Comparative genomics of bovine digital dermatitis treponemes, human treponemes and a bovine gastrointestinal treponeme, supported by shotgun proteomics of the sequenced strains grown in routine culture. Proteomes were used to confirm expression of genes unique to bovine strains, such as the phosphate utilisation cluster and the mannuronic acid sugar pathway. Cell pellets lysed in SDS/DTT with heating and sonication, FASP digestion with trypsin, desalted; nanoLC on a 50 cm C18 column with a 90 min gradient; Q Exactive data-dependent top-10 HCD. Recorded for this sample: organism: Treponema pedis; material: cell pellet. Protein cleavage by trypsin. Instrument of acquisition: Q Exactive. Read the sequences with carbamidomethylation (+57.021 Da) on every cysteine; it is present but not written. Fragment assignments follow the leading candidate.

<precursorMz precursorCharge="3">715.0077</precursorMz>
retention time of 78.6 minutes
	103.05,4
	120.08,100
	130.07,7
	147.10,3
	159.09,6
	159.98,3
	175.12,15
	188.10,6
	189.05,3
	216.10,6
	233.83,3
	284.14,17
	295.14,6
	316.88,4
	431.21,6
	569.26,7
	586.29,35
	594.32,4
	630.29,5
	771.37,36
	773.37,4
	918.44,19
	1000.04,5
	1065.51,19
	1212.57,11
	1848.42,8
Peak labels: 175.12 y_1, 586.29 y_5, 771.37 y_7, 918.44 y_8, 1065.51 y_9, 1212.57 y_10, 216.10 b_2, 569.26 y_5-NH3, 630.29 b_6-H2O, 188.10 a_2, 284.14 int(PW), 120.08 F immonium, 159.09 W immonium
Suggested sequence: NTIDGFPWFFFGQPQGER
P(correct): 90%
PTMs: none | Formula: C102H135N25O27 | Theoretical neutral mass: 2141.9959 Da | Mass error: +2.5 ppm